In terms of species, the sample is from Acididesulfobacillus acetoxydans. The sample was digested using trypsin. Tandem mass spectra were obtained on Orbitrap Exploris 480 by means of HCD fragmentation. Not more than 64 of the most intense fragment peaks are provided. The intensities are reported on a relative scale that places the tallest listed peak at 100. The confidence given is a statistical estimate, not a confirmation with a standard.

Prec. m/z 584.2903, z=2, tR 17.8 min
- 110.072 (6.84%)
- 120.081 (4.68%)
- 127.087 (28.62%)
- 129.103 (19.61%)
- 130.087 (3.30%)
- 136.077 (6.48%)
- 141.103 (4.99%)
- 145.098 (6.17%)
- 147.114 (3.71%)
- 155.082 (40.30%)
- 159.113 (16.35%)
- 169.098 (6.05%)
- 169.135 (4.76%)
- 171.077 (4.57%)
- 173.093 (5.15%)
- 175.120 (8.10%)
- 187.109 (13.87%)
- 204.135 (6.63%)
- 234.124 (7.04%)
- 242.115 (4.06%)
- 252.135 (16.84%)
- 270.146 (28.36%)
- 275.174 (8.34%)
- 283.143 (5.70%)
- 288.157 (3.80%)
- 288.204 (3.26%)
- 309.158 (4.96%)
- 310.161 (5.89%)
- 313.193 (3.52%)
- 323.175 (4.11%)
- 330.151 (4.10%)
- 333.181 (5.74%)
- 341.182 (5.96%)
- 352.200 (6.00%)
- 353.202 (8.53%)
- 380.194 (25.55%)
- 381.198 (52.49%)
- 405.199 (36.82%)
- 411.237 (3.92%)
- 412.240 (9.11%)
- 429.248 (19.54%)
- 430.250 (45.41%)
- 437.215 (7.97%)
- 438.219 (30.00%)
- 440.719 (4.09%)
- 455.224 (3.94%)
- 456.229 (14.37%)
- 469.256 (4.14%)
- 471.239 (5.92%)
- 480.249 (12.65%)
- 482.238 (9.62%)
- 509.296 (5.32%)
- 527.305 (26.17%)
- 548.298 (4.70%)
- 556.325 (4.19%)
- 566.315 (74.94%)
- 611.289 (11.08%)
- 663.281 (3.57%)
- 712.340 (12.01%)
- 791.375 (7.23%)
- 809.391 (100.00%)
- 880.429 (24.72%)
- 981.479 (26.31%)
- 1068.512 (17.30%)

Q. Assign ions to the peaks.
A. 147.114 is y1 +K | 333.181 is y3 +GE | 480.249 is y4 +F | 611.289 is y5 +M | 712.340 is y6 +T | 809.391 is y7 +P | 405.199 is y7++ | 880.429 is y8 +A | 440.719 is y8++ | 981.479 is y9 +T | 1068.512 is y10 +S | 187.109 is b2 +VS | 288.157 is b3 +T | 129.103 is y1-H2O | 130.087 is y1-NH3 | 791.375 is y7-H2O | 482.238 is y9-H2O++ | 169.098 is b2-H2O | 270.146 is b3-H2O | 341.182 is b4-H2O | 159.113 is a2 | 330.151 is internal PTM | 663.281 is internal PTMFGE | 120.081 is imm. F

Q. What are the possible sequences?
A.
1. VSTAPTMFGEK, 0.99

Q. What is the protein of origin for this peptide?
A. Type II secretion system protein E (DEACI_1506, A0A8S0VX44), residues 396 to 406.